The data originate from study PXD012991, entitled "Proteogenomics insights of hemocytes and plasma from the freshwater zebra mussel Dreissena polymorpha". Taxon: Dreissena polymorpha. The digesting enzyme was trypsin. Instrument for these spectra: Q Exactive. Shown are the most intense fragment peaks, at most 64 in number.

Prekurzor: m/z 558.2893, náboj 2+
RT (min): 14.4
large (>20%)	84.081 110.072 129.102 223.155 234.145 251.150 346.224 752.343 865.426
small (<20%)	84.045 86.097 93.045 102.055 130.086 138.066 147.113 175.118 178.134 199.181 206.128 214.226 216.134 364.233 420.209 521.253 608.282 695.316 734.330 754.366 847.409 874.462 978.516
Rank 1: HLIGSSTGESK
Confidence: 99%
PTMs: none | Monoisotopic mass: 1114.5619 Da | Precursor error: +2.0 ppm | Bonds covered: 9 of 10 | Residues the ladder does not order: G8-E9
Fragment assignments:
y1: 147.113
y2: 234.145
y4: 420.209
y5: 521.253
y6: 608.282
y7: 695.316
y8: 752.343
y9: 865.426
y10: 978.516
b2: 251.150
b3: 364.233
y1-H2O: 129.102
y1-NH3: 130.086
y2-H2O: 216.134
y8-H2O: 734.330
y9-H2O: 847.409
b3-H2O: 346.224
a2: 223.155
imm E-H2O: 84.045
imm K-NH3: 84.081
imm L/I: 86.097
imm E: 102.055
imm H: 110.072